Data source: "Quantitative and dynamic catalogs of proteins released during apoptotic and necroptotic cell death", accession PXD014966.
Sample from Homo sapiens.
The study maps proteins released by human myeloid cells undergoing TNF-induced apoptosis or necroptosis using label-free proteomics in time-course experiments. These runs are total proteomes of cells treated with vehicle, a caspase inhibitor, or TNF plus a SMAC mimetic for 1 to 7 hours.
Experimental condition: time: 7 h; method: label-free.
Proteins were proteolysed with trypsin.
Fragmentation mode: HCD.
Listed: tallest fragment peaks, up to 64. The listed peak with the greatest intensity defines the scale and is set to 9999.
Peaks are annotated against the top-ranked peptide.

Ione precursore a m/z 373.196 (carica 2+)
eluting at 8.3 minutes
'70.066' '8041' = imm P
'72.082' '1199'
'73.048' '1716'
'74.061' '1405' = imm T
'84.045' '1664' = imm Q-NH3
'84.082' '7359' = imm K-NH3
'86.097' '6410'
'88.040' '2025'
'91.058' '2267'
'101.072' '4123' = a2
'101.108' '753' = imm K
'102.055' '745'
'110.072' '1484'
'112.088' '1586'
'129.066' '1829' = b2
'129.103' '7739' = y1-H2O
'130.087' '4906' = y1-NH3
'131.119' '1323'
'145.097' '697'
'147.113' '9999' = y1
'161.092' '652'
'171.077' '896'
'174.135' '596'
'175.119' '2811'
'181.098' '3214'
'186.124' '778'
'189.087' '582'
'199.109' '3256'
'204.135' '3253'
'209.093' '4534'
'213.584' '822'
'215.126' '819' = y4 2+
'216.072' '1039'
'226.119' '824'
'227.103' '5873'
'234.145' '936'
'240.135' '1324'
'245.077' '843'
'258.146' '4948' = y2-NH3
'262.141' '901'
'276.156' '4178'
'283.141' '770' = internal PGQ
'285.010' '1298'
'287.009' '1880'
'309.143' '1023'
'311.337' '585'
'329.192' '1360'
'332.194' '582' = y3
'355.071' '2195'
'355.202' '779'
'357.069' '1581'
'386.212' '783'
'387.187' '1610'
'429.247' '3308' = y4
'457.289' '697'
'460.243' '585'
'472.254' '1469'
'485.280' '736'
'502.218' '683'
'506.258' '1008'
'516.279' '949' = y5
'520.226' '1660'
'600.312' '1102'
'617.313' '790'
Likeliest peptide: GATSPGQK
Assignment confidence: 0.98
Other contenders: none in contention
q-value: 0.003
Species: Homo sapiens
Observed mass: 744.377 Da